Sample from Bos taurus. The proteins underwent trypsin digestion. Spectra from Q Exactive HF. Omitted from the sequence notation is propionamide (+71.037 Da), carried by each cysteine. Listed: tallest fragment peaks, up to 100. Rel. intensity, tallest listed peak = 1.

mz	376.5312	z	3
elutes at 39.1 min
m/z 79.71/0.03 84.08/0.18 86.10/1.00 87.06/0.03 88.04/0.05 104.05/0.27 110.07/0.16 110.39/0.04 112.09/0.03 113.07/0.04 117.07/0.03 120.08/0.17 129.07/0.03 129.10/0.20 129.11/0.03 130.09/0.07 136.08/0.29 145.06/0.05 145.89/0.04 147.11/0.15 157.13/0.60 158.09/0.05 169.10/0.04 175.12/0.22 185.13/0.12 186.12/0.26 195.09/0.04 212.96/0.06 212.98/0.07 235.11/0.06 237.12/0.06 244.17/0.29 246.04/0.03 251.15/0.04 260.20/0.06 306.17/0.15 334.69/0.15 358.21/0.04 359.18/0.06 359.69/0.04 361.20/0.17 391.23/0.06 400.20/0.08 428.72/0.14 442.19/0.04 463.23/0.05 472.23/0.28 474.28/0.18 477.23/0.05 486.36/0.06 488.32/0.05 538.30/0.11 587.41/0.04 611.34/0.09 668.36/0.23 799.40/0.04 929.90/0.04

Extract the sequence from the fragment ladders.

The precursor is at m/z 376.5312, its charge is 3+, and its neutral mass is 1126.572 Da.

y series (read from the C-terminus; start 19.018, water plus a proton):
y1 175.12: +156.10 = R
y2 361.20: +186.08 = W
y3 474.28: +113.08 = L/I
y4 611.34: +137.06 = H
y5 668.36: +57.02 = G
y6 799.40: +131.04 = M
Beyond the last y ion, up to the whole peptide (MH+): 328.18 = a gap (residues unknown)

Putting the steps together: [328.18 Da]MGHLWR. This is not a full sequence. L = Leu or Ile.

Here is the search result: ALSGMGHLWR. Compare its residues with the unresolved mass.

328.18 Da is ALSG, whose residues add up to 328.175.
Total: 1126.571 Da calculated, 1126.572 Da from the precursor.

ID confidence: 99%
Identified fragments: y1 = 175.12 | y2 = 361.20 | y3 = 474.28 | y4 = 611.34 | y4++ = 306.17 | y5 = 668.36 | y5++ = 334.69 | y6 = 799.40 | y6++ = 400.20 | y7++ = 428.72 | y8++ = 472.23 | b2 = 185.13 | y1-NH3 = 158.09 | y8-H2O++ = 463.23 | a2 = 157.13 | a3 = 244.17 | SG-CO internal = 117.07 | SG internal = 145.06 | GH internal = 195.09 | HL internal = 251.15 | imm. L/I = 86.10 | imm. M = 104.05 | imm. H = 110.07 | imm. R-NH3 = 112.09 | imm. R = 129.11